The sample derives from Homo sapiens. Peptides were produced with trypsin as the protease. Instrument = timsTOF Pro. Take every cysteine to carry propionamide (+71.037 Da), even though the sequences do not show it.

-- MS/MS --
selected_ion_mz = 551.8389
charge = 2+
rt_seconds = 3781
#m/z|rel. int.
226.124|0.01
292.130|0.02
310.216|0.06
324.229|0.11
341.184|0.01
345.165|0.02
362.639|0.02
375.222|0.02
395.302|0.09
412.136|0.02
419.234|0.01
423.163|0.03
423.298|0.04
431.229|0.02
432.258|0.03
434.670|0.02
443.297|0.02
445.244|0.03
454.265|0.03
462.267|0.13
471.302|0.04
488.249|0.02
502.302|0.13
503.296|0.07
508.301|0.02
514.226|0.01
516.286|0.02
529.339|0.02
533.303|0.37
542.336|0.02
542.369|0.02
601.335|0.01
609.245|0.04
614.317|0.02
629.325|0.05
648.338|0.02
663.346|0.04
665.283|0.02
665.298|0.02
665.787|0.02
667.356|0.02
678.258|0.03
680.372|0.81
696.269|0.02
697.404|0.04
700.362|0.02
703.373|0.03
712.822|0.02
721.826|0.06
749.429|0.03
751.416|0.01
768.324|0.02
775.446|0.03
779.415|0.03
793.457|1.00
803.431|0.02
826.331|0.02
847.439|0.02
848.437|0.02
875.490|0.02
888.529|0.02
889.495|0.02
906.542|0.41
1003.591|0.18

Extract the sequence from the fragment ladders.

Precursor m/z 551.8389 at 2+ works out to 1101.663 Da neutral mass.

The y series goes from the C-terminus, and its starting value is water plus a proton (19.018):
y(n) 462.267: +443.249 = a gap, left open
y(n) 533.303: +71.036 = A
y(n) 680.372: +147.069 = F
y(n) 793.457: +113.085 = L/I
y(n) 906.542: +113.085 = L/I
y(n) 1003.591: +97.049 = P
Delta mass, final y ion to intact peptide (MH+): 99.08 = V

b ladder, read from the N-terminal end, beginning with a proton (1.007):
b(n) 310.216: +309.209 = a gap, left open
b(n) 423.298: +113.082 = L/I

These singly charged ions give only part of the sequence: VPLLFA[443.249]. L is written for L/I.

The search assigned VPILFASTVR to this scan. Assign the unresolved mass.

- STVR: calculated 443.249, observed 443.249
Its calculated mass is 1101.655 Da, and the precursor gives 1101.663.

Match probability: 99%
Assigned peaks: y4 (462.267) | y5 (533.303) | y6 (680.372) | y7 (793.457) | y8 (906.542) | y9 (1003.591) | y9^2+ (502.302) | b3 (310.216) | b4 (423.298) | y4-NH3 (445.244) | y6-NH3 (663.346) | y7-H2O (775.446) | y8-H2O (888.529) | a4 (395.302) | int(PIL) (324.229) | int(PILFA) (542.336)